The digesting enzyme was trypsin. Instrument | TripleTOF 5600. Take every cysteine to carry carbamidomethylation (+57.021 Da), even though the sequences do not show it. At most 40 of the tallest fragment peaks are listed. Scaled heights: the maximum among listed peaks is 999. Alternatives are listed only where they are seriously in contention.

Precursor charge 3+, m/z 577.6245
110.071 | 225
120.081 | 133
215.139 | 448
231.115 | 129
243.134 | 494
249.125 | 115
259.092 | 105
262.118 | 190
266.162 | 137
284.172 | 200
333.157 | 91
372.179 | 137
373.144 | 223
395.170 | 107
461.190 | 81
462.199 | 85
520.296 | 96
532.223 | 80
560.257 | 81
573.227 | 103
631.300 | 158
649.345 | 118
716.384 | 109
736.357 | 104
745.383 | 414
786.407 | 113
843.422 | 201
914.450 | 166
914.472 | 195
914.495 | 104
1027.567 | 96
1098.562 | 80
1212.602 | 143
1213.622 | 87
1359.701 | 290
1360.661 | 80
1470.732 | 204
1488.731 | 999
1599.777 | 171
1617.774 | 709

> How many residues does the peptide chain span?
Length: 15 residues.

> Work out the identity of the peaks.
284.172 y2 +HK, 520.296 y4 +HV, 649.345 y5 +E, 786.407 y6 +H, 843.422 y7 +G, 914.450 y8 +A, 1098.562 y10 +AL, 1212.602 y11 +N, 1359.701 y12 +F, 1488.731 y13 +E, 1617.774 y14 +E, 243.134 b2 +IE, 372.179 b3 +E, 266.162 y2-H2O, 1470.732 y13-H2O, 736.357 y13-NH3 2+, 1599.777 y14-H2O, 215.139 a2, 259.092 internal EE, 262.118 internal FN, 333.157 internal FNA, 461.190 internal GHEH, 462.199 internal EFNA, 110.071 H immonium, 120.081 F immonium

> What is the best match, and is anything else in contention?
IEEFNALAGHEHVHK
Estimated confidence: very strong
Competing matches: -

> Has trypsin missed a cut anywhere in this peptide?
Missed sites: 0.

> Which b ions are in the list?
b2 and b3.

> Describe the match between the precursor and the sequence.
Taking 577.6251 as the calculated m/z, the error equals -1.1 ppm.